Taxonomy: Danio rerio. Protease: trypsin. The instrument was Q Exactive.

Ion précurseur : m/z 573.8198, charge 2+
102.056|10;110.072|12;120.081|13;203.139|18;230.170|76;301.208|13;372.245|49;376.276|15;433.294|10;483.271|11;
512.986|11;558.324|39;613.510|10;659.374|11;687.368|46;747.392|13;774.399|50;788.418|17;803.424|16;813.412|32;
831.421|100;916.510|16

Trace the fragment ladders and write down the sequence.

A neutral mass of 1145.625 Da follows from the precursor at m/z 573.8198 with charge 2+.

b series read N-terminus first; origin at a proton (1.007):
b1 301.208: +300.201 = A with the terminal +229.16
b2 372.245: +71.037 = A
b3 558.324: +186.079 = W
b4 687.368: +129.044 = E
b5 774.399: +87.031 = S
b6 831.421: +57.022 = G
MH+ minus water minus the last b ion: 297.20 = an unassigned stretch

The steps fix [TMT6plex]-AAWESG(297.20 Da), where a mass stands for residues that they leave open.

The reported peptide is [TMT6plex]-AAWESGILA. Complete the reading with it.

ILA accounts for the 297.20 gap (calc. 297.205).
The peptide's calculated mass is 1145.628 Da.

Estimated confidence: almost certain
Fragment assignments: imm. E 102.06; y2 203.14; whole tag 230.17; b1 301.21; b2 372.25; b3 558.32; a4 659.37; b4 687.37; b5 774.40; a6 803.42; b6-H2O 813.41; b6 831.42